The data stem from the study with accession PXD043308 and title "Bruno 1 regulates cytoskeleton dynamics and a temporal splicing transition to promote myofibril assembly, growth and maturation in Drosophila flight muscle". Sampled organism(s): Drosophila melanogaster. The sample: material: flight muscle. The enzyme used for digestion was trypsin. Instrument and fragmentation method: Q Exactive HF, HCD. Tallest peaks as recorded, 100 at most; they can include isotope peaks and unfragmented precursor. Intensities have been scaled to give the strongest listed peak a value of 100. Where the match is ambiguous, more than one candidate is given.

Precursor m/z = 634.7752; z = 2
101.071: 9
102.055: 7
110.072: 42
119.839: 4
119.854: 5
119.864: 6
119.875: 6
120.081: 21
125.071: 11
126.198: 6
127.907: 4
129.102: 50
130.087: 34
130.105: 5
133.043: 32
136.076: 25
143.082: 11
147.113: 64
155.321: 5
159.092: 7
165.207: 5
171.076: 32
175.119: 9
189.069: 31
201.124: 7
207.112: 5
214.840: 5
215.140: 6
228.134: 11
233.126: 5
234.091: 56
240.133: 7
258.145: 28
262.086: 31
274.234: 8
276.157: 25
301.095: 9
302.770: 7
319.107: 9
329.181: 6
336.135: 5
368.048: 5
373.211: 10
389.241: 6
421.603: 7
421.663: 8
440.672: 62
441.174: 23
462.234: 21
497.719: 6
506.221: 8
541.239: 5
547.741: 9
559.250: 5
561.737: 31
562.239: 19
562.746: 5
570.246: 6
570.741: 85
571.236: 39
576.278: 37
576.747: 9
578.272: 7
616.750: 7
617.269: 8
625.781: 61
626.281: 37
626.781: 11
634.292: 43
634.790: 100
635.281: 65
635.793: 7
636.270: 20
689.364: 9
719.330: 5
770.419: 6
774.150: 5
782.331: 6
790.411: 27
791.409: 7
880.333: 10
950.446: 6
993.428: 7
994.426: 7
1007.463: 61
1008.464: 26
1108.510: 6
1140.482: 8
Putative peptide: C(+57.02)TGC(+57.02)TINWEK [0.99]
Formula: C52H81N15O18S2
Calculated monoisotopic mass: 1267.5325 Da
Share of listed intensity explained: 35%
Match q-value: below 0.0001
Source protein: Nucleosome assembly protein NAP-1 (Nap1, Q24150)
Residues: 231-240
Labelled peaks: 102.055 [imm. E], 129.102 [y1-H2O+], 130.087 [y1-NH3+], 130.105 [y1-H2O+ iso1], 133.043 [a1+], 147.113 [y1+], 159.092 [imm. W], 234.091 [a2+], 258.145 [y2-H2O+], 262.086 [b2+], 276.157 [y2+], 301.095 [b3-H2O+], 319.107 [b3+], 329.181 [int(TIN)], 462.234 [y3+], 559.250 [y4-NH3+], 576.278 [y4+], 689.364 [y5+], 790.411 [y6+], 791.409 [y6+ iso1], 950.446 [y7+], 1007.463 [y8+], 1008.464 [y8+ iso1], 1108.510 [y9+]